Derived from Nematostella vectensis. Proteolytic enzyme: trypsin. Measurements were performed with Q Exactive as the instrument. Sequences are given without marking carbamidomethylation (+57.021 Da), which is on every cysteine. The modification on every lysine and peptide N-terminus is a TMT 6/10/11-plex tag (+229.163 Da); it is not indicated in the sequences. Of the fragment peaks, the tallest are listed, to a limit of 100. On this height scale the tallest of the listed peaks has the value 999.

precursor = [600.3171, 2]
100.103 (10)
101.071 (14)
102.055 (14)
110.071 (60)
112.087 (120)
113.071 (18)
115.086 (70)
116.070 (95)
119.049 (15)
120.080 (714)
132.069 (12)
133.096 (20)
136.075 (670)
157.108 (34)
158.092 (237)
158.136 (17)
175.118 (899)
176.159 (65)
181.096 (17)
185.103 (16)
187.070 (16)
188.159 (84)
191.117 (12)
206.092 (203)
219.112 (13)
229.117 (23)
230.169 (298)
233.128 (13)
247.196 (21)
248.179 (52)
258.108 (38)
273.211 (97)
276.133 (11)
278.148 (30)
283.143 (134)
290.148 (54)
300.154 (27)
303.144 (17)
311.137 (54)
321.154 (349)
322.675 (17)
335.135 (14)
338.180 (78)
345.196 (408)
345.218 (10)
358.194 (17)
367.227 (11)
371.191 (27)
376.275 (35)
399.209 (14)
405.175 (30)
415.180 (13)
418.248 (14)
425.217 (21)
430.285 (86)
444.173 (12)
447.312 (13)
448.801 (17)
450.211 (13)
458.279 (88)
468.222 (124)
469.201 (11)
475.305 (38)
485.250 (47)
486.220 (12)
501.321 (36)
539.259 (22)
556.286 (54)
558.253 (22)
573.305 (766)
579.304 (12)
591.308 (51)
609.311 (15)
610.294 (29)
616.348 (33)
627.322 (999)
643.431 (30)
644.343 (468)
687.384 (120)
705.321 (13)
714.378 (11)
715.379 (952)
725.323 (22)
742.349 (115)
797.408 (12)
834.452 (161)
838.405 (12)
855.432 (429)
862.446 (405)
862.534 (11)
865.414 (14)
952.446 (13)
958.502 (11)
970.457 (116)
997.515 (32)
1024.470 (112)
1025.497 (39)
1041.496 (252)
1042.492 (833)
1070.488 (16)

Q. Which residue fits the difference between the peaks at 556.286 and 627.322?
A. The residue matching the gap of 71.036 is alanine (A), residue mass 71.037.

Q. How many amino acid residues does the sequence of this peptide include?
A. Residues: 8.

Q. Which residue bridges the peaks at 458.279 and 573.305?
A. The peaks are 115.026 apart, matching aspartate (D) with residue mass 115.027.

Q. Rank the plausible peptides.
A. DIDAAFYR
Conf.: secure, 99%
Other possibilities: none in contention

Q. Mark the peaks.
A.
y1: 175.12
y2: 338.18
y3: 485.25
y4: 556.29
y5: 627.32
y6: 742.35
y7: 855.43
b1: 345.20
b2: 458.28
b3: 573.31
b4: 644.34
b5: 715.38
b6: 862.45
y1-H2O: 157.11
y1-NH3: 158.09
y2-NH3: 321.15
y3-NH3: 468.22
y4-NH3: 539.26
y5-NH3: 610.29
y6-NH3: 725.32
y7-NH3: 838.41
a2: 430.29
a4: 616.35
a5: 687.38
a6: 834.45
parent-H2O++: 591.31
int(DA): 187.07
int(AF-CO): 191.12
int(AF): 219.11
int(ID): 229.12
int(DAA): 258.11
int(FY-CO): 283.14
int(AAF): 290.15
int(IDA): 300.15
int(FY): 311.14
int(IDAA): 371.19
int(DAAF): 405.18
immonium R-NH3: 112.09
immonium F: 120.08
immonium Y: 136.08
whole tag: 230.17

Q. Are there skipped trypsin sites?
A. No missed sites.

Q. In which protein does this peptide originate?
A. Peptidase metallopeptidase domain-containing protein (NEMVEDRAFT_v1g32224, A7RJ23), residues 351 to 358.